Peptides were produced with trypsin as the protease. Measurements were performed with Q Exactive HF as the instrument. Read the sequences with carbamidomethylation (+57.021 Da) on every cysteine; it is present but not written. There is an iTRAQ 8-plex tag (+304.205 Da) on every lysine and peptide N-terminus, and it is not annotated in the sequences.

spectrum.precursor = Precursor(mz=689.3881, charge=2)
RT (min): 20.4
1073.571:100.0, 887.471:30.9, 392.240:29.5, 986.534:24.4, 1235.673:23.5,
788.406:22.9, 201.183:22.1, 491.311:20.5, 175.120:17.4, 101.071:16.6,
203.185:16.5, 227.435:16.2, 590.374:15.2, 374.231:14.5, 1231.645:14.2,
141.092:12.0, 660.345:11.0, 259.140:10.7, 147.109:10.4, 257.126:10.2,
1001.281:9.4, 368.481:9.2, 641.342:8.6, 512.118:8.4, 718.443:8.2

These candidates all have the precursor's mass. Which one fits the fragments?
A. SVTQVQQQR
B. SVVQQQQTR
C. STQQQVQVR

B. In terms of matched b and y ions, the counts are 5 for A, 9 for B and 3 for C.

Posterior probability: 99%
Explained peaks: 101.071 (Q immonium); 175.120 (y1+); 259.140 (y2-NH3+); 392.240 (b1+); 491.311 (b2+); 590.374 (b3+); 660.345 (y5+); 718.443 (b4+); 788.406 (y6+); 887.471 (y7+); 986.534 (y8+)